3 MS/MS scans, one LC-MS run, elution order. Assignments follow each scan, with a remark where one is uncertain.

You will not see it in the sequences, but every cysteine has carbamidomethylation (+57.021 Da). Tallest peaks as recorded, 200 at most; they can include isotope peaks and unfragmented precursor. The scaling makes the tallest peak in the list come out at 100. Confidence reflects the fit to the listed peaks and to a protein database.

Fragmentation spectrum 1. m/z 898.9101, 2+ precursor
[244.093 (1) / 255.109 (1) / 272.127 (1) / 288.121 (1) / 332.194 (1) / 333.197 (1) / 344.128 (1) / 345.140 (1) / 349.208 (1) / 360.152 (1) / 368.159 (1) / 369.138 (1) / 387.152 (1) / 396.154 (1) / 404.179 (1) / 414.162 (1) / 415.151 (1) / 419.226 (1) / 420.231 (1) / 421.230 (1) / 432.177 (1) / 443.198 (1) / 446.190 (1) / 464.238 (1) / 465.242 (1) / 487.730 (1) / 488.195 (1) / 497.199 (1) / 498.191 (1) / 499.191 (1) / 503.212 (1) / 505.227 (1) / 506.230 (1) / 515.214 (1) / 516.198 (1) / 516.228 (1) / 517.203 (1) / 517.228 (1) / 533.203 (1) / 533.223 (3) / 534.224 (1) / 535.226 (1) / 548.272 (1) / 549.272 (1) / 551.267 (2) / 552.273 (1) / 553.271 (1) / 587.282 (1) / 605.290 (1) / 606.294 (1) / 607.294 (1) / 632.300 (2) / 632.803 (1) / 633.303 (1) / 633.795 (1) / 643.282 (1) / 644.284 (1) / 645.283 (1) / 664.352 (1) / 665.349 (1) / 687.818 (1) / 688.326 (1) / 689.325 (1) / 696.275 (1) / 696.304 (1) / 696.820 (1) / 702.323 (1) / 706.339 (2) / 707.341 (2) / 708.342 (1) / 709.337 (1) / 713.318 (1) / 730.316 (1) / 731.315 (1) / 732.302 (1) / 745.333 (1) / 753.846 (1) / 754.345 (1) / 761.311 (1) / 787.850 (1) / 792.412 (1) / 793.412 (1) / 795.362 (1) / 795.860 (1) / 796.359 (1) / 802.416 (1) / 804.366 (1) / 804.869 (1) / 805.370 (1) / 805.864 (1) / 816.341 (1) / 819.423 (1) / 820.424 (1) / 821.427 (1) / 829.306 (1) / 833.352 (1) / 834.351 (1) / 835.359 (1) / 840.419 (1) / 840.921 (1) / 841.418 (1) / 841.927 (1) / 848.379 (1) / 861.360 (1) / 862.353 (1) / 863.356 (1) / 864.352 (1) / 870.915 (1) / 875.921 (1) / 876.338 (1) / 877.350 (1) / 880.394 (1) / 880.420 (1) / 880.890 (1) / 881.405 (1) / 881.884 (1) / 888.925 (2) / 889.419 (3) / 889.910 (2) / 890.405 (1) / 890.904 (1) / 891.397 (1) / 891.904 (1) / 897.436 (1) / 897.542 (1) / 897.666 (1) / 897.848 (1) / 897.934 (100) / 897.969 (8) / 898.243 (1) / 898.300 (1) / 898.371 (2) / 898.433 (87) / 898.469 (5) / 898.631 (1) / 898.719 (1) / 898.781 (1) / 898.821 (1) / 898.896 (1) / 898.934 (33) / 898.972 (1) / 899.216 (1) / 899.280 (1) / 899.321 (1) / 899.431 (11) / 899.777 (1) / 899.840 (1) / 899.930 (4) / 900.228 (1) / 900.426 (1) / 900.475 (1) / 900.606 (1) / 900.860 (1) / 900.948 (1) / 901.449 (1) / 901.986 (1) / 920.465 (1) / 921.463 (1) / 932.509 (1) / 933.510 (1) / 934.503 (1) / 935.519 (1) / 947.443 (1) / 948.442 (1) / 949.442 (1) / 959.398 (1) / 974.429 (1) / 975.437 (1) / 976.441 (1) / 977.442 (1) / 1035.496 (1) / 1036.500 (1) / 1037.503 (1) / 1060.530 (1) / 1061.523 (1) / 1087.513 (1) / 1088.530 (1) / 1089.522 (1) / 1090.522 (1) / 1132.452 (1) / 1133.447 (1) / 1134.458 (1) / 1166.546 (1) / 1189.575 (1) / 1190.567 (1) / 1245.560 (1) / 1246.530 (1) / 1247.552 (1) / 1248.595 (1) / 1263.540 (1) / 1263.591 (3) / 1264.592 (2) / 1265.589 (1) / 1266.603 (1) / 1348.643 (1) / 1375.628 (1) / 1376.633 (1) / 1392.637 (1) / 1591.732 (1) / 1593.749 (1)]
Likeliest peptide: TATNEPM[+15.9949]DQQITDSTK with an M+1 precursor
Confidence in the match: possible
Also possible: TATNEP[+15.9949]MDQQITDSTK with an M+1 precursor - unlikely
The fragments leave the site open.
Assignments (best match): y5 = 551.267 | y5 iso1 = 552.273 | y6 = 664.352 | y12-NH3++ = 696.304 | b7 = 761.311 | y7 = 792.412 | y7 iso1 = 793.412 | b8 = 876.338 | y8 = 920.465 | y8 iso1 = 921.463 | y9 = 1035.496 | y9 iso1 = 1036.500 | y9 iso2 = 1037.503 | b10 = 1132.452 | b10 iso1 = 1133.447 | b10 iso2 = 1134.458

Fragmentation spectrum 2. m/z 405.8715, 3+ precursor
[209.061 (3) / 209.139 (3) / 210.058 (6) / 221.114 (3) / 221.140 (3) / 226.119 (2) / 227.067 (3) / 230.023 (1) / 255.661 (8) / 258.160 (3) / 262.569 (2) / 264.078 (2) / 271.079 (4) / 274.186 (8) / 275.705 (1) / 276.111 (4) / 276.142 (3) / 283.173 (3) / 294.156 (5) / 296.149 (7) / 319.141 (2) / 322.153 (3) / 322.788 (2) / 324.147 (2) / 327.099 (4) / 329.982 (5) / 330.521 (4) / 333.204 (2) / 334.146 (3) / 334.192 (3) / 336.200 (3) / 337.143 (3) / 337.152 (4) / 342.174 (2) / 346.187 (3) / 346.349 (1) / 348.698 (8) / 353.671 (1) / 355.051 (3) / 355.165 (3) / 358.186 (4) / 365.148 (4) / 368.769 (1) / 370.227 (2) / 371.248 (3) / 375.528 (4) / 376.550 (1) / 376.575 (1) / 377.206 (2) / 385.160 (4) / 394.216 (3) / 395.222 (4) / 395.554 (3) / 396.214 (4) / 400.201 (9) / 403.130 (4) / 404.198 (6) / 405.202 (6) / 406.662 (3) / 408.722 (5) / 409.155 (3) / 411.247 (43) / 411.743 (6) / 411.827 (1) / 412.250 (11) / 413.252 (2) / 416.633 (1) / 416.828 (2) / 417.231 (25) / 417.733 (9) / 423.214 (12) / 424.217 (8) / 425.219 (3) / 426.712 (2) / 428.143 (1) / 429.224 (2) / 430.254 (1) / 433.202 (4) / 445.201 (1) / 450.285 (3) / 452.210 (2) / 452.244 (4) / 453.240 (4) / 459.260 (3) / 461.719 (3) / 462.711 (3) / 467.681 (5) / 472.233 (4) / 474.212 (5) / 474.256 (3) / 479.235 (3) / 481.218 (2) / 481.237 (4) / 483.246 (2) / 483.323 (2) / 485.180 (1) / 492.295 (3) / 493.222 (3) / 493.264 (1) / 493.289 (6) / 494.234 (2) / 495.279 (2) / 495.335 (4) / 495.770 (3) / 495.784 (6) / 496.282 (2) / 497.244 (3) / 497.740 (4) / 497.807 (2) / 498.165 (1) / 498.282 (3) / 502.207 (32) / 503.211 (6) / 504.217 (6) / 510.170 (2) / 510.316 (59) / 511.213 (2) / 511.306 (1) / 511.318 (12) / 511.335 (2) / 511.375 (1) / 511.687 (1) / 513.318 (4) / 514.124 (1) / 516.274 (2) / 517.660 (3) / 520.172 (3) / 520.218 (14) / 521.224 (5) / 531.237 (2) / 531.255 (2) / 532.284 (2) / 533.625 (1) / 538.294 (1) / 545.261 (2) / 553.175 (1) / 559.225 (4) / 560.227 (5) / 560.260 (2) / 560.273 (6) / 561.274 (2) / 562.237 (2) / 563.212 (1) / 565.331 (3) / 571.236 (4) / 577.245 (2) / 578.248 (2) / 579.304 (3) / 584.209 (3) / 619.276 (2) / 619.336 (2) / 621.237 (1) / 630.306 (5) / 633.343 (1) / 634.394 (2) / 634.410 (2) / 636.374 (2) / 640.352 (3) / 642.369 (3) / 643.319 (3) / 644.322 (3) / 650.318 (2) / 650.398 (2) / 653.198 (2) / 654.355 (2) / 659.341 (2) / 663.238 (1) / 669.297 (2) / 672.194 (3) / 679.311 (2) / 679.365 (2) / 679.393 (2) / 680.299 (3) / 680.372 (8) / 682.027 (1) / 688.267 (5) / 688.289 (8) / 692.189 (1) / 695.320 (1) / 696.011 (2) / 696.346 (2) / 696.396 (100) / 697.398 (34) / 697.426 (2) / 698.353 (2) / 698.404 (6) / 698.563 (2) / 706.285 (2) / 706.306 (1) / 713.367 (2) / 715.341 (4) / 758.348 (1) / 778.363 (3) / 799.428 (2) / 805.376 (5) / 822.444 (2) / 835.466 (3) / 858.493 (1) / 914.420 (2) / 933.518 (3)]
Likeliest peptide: EN[-17.0265]GVHWVHVR
Confidence in the match: likely
Assignments: b2 = 227.067 | y4++ = 255.661 | y2 = 274.186 | int. GVH = 294.156 | int. HW-CO = 296.149 | int. HW = 324.147 | y8+++ = 330.521 | y5++ = 348.698 | b4-H2O = 365.148 | y3-NH3 = 394.216 | precursor-NH3+++ = 400.201 | y6-NH3++ = 408.722 | y3 = 411.247 | y3 iso1 = 412.250 | y3 iso2 = 413.252 | y6++ = 417.231 | y6++ iso1 = 417.733 | int. VHW = 423.214 | b8-H2O++ = 462.711 | y4-NH3 = 493.289 | y8++ = 495.279 | b5-H2O = 502.207 | b5-H2O iso1 = 503.211 | y4 = 510.316 | y4 iso1 = 511.318 | b5 = 520.218 | b5 iso1 = 521.224 | int. HWVH = 560.273 | int. HWVH iso1 = 561.274 | y5-NH3 = 679.365 | b6-H2O = 688.289 | y5 = 696.396 | y5 iso1 = 697.398 | y5 iso2 = 698.404

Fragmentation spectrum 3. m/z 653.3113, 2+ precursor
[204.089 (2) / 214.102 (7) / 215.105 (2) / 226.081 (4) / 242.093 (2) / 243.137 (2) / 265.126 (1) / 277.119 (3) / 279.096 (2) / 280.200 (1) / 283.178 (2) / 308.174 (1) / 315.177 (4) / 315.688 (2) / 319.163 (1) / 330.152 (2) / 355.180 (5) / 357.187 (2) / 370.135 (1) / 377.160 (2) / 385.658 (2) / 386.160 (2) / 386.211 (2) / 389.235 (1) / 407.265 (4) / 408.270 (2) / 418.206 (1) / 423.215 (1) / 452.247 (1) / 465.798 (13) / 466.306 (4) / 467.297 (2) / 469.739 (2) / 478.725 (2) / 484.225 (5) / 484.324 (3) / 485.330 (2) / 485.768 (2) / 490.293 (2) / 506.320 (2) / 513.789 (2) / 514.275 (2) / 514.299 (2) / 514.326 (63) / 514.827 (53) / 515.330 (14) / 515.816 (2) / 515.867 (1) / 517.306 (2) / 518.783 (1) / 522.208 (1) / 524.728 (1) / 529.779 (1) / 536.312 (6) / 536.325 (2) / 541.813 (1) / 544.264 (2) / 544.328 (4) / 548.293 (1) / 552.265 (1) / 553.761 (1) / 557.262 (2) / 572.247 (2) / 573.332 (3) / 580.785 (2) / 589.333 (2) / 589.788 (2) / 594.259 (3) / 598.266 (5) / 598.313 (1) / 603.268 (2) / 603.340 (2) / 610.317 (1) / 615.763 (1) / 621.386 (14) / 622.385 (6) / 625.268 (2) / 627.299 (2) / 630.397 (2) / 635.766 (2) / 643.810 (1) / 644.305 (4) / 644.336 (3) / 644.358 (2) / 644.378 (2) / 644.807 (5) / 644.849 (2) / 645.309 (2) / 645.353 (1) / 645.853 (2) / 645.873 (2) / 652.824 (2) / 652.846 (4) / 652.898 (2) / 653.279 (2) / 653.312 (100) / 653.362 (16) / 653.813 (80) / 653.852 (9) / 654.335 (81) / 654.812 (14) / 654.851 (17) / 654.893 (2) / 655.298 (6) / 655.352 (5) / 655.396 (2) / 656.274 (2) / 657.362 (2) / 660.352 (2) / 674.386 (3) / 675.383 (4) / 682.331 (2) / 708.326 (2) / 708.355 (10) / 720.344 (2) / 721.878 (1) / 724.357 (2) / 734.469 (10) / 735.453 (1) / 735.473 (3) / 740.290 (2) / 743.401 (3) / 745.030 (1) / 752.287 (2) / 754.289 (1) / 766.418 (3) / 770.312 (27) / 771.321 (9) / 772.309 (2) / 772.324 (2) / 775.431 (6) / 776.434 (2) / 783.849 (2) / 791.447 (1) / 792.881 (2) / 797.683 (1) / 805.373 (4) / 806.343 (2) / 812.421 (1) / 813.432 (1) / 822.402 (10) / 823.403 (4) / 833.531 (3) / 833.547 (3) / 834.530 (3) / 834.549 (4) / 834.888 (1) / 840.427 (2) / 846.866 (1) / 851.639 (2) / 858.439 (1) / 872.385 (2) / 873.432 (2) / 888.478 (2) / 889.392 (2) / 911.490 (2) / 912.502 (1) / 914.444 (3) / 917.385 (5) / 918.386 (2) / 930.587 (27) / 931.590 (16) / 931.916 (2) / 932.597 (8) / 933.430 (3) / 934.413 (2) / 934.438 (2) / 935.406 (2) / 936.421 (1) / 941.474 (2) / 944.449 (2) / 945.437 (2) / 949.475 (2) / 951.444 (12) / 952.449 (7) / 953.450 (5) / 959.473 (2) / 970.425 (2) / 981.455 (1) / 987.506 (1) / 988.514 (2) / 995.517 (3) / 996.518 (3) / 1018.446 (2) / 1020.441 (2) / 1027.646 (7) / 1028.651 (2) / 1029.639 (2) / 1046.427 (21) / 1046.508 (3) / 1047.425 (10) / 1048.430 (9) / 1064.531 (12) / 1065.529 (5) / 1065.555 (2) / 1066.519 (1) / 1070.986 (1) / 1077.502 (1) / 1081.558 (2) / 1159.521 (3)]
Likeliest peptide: no reliable match

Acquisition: Taxonomy: Adineta vaga. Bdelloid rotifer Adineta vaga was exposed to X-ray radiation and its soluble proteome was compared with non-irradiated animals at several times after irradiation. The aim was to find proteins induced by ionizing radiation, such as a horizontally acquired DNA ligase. Sample details: material: whole animal soluble protein extract. Proteolytic enzyme: trypsin. Instrument used: timsTOF Pro.